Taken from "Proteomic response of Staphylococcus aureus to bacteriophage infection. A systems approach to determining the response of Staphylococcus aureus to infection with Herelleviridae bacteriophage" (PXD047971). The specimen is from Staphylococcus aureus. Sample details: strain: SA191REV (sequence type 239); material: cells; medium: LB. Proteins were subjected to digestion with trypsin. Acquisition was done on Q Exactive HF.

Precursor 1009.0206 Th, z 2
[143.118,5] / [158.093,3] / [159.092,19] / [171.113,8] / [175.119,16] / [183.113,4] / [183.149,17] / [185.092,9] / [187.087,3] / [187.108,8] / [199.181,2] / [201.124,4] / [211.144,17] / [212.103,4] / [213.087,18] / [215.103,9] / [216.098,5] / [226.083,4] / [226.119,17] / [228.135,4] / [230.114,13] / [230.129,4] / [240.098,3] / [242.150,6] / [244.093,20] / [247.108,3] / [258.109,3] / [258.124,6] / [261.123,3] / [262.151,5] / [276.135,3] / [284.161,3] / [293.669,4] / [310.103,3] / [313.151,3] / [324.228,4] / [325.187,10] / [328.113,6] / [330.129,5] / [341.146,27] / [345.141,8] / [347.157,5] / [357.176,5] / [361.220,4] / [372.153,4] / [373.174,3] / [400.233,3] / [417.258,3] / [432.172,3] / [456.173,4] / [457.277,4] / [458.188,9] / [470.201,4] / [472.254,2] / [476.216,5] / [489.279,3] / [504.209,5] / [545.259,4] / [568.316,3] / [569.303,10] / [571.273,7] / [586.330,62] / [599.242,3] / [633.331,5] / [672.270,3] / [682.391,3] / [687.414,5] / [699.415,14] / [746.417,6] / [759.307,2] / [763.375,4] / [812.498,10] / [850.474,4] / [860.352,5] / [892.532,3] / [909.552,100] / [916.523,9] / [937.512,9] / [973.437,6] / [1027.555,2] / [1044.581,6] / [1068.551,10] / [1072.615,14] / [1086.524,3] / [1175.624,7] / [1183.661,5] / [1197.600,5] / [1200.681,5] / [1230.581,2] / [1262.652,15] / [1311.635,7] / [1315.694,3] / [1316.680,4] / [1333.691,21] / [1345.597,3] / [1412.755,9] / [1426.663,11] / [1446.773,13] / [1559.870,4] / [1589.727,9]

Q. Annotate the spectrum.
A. 1333.691 (y12+), 175.119 (y1+), 1262.652 (y11+), 1446.773 (y13+), 215.103 (b2+), 916.523 (y8+), 458.188 (b4+), 187.108 (a2+), 571.273 (b5+), 1175.624 (y10+), 746.417 (y6+), 1044.581 (y9+), 330.129 (b3+), 633.331 (y5+), 1559.870 (y14+), 417.258 (y3+), 400.233 (y3-NH3+), 158.093 (y1-NH3+), 1027.555 (y9-NH3+)

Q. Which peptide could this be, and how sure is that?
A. DVDQLLASMQGILSENKR
Probability correct: 0.99
Probably mixed in: LSTNEQFQTLITSGHSEFNLSGLDPDQYPLLPQVSR, charge 4, m/z 1008.76; its peaks: 201.124 (b2+), 262.151 (y2+), 361.220 (y3+), 489.279 (y4+), 545.259 (b5+), 586.330 (y5+), 699.415 (y6+), 812.498 (y7+), 909.552 (y8+), 1072.615 (y9+), 1200.681 (y10+), 1315.694 (y11+), 1412.755 (y12+)